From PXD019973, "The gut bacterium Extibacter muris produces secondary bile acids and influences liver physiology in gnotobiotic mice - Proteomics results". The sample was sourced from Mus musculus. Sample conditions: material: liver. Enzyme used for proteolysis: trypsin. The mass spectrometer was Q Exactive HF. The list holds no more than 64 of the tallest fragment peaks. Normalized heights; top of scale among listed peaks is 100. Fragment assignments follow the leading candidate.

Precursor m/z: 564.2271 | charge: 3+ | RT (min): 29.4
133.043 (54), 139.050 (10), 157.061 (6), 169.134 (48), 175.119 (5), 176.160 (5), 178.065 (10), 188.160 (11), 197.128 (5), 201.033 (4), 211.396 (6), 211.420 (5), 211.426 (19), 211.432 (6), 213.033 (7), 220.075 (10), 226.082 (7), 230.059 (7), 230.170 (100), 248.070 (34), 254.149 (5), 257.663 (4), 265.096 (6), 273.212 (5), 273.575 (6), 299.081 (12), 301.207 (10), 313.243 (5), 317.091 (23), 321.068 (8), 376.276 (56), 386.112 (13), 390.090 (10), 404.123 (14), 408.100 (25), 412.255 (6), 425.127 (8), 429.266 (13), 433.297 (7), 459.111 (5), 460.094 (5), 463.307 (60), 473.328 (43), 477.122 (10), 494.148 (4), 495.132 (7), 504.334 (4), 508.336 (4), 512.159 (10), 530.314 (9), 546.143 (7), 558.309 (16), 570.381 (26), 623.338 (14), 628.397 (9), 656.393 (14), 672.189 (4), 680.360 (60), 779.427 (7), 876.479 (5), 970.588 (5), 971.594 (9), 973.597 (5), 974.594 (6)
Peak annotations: Imm-C(cam) at 133.043, a2+ at 220.075, b2-H2O+ at 230.059, tag ion at 230.170, b2+ at 248.070, internal PVG at 254.149, y1+ at 376.276, b3-H2O+ at 390.090, b3+ at 408.100, y2+ at 463.307, b4-H2O+ at 477.122, b4+ at 495.132, y3+ at 623.338, y4+ at 680.360, y5+ at 779.427, y6+ at 876.479
Putative peptide: SC[Carbamidomethyl]C[Carbamidomethyl]SC[Carbamidomethyl]C[Carbamidomethyl]PVGC[Carbamidomethyl]SK[TMT6plex] (99%)
Share of listed intensity explained: 49%; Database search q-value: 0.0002; Observed mass: 1689.659 Da; Order taken from the database: S1-C2